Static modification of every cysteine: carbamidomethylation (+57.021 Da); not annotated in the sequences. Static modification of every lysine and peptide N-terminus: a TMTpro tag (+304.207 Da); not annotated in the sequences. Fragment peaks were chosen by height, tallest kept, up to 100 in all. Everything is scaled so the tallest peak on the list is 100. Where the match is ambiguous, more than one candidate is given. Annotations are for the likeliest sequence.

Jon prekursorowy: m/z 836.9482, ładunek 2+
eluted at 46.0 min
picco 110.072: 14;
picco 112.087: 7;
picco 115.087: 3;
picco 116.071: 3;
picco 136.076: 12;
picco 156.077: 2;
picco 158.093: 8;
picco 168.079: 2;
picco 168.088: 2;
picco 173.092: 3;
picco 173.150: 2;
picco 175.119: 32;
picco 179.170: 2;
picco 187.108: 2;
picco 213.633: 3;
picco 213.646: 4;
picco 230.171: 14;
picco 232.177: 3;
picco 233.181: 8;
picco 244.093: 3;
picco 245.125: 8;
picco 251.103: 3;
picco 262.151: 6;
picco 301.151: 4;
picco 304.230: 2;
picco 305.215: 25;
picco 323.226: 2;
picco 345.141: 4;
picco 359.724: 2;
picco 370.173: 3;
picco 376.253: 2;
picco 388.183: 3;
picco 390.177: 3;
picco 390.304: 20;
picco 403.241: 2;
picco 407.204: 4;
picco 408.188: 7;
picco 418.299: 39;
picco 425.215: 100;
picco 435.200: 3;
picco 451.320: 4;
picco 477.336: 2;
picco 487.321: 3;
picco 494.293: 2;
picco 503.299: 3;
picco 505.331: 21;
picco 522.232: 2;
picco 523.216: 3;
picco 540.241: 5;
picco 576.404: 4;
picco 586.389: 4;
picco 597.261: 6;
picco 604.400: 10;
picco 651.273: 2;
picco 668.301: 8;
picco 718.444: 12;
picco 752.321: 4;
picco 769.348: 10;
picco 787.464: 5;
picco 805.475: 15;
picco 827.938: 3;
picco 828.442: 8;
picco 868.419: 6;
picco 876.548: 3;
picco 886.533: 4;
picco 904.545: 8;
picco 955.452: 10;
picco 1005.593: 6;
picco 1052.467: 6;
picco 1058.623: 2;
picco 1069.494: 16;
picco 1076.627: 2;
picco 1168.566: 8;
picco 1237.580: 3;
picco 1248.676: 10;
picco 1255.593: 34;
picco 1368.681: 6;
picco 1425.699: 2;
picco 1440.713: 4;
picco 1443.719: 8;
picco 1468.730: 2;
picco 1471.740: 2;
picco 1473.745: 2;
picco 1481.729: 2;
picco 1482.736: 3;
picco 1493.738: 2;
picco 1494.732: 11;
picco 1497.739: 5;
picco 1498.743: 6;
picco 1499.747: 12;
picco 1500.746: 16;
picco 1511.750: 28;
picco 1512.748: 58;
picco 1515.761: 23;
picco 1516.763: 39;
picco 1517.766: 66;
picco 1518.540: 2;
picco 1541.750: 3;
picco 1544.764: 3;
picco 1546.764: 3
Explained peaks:
ion	m/z
y_1 +R	175.12
y_2 +S	262.15
y_3 +Y	425.22
y_4 +D	540.24
y_5 +G	597.26
y_6 +A	668.30
y_7 +T	769.35
y_8 +V	868.42
y_9 +S	955.45
y_10 +N	1069.49
y_11 +V	1168.57
y_12 +S	1255.59
b_1 +L	418.30
b_2 +S	505.33
b_3 +V	604.40
b_4 +N	718.44
b_5 +S	805.48
b_6 +V	904.55
b_7 +T	1005.59
b_8 +A	1076.63
b_10 +GD	1248.68
y_1-NH3	158.09
y_2-NH3	245.13
y_3-H2O	407.20
y_3-NH3	408.19
y_4-H2O	522.23
y_4-NH3	523.22
y_6-NH3	651.27
y_7-NH3	752.32
y_10-NH3	1052.47
y_12-H2O	1237.58
b_2-H2O	487.32
b_3-H2O	586.39
b_5-H2O	787.46
b_6-H2O	886.53
b_8-H2O	1058.62
a_1	390.30
a_2	477.34
a_3	576.40
a_6	876.55
precursor-H2O^2	827.94
int(TA)	173.09
int(SV)	187.11
int(AGD)	244.09
int(YS)	251.10
int(SVN)	301.15
int(TAGD)	345.14
int(SVNS)	388.18
imm. R-NH3	112.09
imm. Y	136.08
whole tag	305.22
Assignment: LSVNSVTAGDYSR
Chance of being right: 0.99
PTMs: only the fixed ones; Formula: C65[13C]7H118N18[15N]2O25; Theoretical neutral mass: 1671.8753 Da; Mass error: +3.9 ppm; Intensity explained: 56%; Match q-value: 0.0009; Protein match: Translin (TSN, Q15631); Residues whose order the peaks leave open: none

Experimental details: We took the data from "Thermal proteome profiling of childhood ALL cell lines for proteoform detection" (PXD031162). The sample was taken from Homo sapiens. Sample details: material: cells; health: childhood B cell precursor acute lymphoblastic leukemia; extract: soluble protein after heat treatment; fraction: 55. For digestion, trypsin was used. Fragment spectra were generated by HCD and measured on Q Exactive HF.